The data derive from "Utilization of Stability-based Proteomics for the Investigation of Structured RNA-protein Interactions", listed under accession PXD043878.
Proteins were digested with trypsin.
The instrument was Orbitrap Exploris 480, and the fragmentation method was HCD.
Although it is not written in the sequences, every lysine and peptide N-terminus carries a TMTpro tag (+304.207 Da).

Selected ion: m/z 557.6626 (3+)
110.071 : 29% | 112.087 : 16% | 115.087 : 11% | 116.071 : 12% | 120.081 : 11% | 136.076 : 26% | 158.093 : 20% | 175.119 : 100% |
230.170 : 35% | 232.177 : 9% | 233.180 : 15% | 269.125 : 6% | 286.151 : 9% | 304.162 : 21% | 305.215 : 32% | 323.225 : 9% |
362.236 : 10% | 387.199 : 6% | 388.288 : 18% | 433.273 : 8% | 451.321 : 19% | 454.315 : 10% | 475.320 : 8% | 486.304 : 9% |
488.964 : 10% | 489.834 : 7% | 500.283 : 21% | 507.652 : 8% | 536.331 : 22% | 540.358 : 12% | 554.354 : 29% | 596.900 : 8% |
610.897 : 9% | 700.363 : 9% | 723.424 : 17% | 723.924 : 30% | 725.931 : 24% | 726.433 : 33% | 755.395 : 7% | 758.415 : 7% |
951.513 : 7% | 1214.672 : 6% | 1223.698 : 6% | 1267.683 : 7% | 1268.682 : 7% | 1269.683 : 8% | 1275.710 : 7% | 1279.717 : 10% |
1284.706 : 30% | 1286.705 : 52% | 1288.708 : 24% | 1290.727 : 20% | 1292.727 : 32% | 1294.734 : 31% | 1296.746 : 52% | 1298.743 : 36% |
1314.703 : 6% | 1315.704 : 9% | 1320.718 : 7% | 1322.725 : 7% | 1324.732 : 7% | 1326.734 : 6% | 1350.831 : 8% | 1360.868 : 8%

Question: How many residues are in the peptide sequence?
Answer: Residue count: 9.

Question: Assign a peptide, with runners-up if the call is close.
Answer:
* GLKAELM(+15.99)ER | almost certain

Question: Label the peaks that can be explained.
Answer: 112.087 (immonium R-17); 158.093 (y1-17); 175.119 (y1); 286.151 (y2-18); 304.162 (y2); 305.215 (whole tag); 362.236 (b1); 387.199 (y3-64); 454.315 (b3(2+)); 475.320 (b2); 489.834 (b4(2+)); 500.283 (y4-64); 536.331 (precursor-64(3+)); 554.354 (b5(2+)); 610.897 (b6(2+)); 700.363 (y6-64); 1292.727 (y8-17)

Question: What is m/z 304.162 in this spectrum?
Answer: m/z 304.162 represents y2, namely the last 2 residues (ER), charge 1+.

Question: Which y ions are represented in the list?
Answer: y1 and y2.

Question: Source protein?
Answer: Heterogeneous nuclear ribonucleoprotein U (HNRNPU, Q00839), residues 29 to 37.